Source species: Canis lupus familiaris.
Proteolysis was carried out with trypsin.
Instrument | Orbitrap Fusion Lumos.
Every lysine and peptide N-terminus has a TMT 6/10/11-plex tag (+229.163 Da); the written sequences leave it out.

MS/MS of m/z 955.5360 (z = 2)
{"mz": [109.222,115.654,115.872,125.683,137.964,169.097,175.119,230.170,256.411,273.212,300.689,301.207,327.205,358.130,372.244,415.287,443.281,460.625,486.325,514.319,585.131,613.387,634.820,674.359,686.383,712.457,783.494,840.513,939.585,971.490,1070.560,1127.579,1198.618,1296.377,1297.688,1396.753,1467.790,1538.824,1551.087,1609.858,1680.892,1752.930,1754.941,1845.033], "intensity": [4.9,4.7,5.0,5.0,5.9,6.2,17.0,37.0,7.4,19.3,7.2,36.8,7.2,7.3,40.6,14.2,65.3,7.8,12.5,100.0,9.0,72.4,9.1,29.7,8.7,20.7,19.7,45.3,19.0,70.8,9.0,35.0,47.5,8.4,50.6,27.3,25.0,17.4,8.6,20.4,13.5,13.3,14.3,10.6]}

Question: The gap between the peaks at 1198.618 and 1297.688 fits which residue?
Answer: Difference 99.070, in line with valine (V) (residue mass 99.068).

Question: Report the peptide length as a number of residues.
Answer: Peptide length = 19 residues.

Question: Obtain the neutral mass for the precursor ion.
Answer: Neutral mass: 1909.057 Da; formula: (m/z − 1.00728) × 2.

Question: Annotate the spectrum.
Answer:
- 169.097: int. PA
- 175.119: y1+
- 230.170: intact tag
- 273.212: a1+
- 301.207: b1+
- 327.205: int. VVAG
- 372.244: b2+
- 415.287: a3+
- 443.281: b3+
- 486.325: a4+
- 514.319: b4+
- 613.387: b5+
- 674.359: y7+
- 712.457: b6+
- 783.494: b7+
- 840.513: b8+
- 939.585: b9+
- 971.490: y10+
- 1070.560: y11+
- 1127.579: y12+
- 1198.618: y13+
- 1297.688: y14+
- 1396.753: y15+
- 1467.790: y16+
- 1538.824: y17+
- 1609.858: y18+

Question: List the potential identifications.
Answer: AAAAVVAGVPAEGSGAQVR (99%)

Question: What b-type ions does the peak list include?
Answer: b1, b2, b3, b4, b5, b6, b7, b8 and b9.

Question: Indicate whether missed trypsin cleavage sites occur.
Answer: Zero missed sites.

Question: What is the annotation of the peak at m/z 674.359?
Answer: Identity of m/z 674.359: y7+ - the last 7 residues (GSGAQVR), charge 1+.

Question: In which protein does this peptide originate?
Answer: Centrosomal protein 170B (CEP170B, A0A8I3S2V2), residues 485 to 503 (shared; other genes: 1).